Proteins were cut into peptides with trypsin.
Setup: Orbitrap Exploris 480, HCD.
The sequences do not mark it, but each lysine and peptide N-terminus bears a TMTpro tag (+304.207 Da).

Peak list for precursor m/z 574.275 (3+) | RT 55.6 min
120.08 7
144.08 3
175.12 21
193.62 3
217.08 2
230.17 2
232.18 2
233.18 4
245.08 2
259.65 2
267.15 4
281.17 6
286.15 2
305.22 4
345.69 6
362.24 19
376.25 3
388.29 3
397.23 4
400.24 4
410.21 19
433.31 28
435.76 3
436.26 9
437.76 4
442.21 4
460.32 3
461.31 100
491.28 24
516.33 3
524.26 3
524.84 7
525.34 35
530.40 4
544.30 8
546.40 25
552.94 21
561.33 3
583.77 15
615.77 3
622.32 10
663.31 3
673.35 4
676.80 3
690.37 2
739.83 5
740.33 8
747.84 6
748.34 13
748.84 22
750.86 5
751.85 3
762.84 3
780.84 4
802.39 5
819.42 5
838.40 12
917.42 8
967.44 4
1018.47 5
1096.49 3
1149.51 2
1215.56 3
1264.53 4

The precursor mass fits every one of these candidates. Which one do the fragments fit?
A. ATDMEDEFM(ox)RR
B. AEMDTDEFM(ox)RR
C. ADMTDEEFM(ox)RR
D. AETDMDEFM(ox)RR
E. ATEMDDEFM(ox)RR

Pick C, ADMTDEEFM(ox)RR.

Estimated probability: 99%
Labelled peaks:
imm F: 120.08
y1: 175.12
intact tag: 305.22
b1: 376.25
y6-CH4SO++: 410.21
y6++: 442.21
b2: 491.28
parent-CH4SO+++: 552.94
y4-CH4SO: 561.33
y9-CH4SO++: 583.77
y9++: 615.77
b3: 622.32
y5-CH4SO: 690.37
y6-CH4SO: 819.42
b5: 838.40
b6: 967.44
b7: 1096.49